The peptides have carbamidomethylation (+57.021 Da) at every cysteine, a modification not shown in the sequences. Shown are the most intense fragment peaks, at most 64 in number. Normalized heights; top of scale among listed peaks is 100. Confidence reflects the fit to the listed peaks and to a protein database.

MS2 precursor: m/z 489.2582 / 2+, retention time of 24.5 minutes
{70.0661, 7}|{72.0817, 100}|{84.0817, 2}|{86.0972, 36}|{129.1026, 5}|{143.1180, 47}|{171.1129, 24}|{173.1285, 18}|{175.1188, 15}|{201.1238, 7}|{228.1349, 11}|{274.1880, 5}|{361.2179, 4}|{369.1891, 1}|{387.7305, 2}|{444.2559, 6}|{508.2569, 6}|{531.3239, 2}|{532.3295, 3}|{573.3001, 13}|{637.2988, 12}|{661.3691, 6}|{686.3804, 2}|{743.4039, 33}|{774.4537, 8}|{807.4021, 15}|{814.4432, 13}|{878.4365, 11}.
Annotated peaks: 175.12 = y1 +R, 274.19 = y2 +V, 361.22 = y3 +S, 508.26 = y4 +M[Oxidation], 637.30 = y5 +E, 807.40 = y7 +GL, 878.44 = y8 +A, 171.11 = b2 +VA, 228.13 = b3 +G, 444.26 = y4-CH4SO, 573.30 = y5-CH4SO, 686.38 = y6-CH4SO, 743.40 = y7-CH4SO, 814.44 = y8-CH4SO, 143.12 = a2, 72.08 = V immonium, 86.10 = L/I immonium
Best hit: VAGLEM[Oxidation]SVR
Match confidence: 99%
PTMs: oxidation on M6; Elemental formula: C40H72N12O14S; Mass error: +0.7 ppm; Bonds covered: 8 of 8; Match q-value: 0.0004; Organism: Leishmania mexicana; Precursor neutral mass: 976.502 Da; Order not fixed by the main ion series: none

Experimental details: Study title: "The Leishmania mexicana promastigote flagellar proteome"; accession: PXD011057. The biological source of the sample is Leishmania mexicana MHOM/GT/2001/U1103. The study defines the protein composition of the Leishmania mexicana promastigote flagellum. Promastigotes were deflagellated by calcium shock and mechanical shearing; isolated flagella and deflagellated cell bodies were each split into detergent-soluble and detergent-insoluble fractions, and the four fractions were compared by label-free spectral index quantitation (SINQ) to find proteins enriched in each. Sample details: run type: fraction series; time: promastigote stage; material: deflagellated cell bodies; extract: detergent-soluble (1% octylglucoside supernatant); fraction: gel slice 3. The proteins underwent trypsin digestion. Spectra from Q Exactive.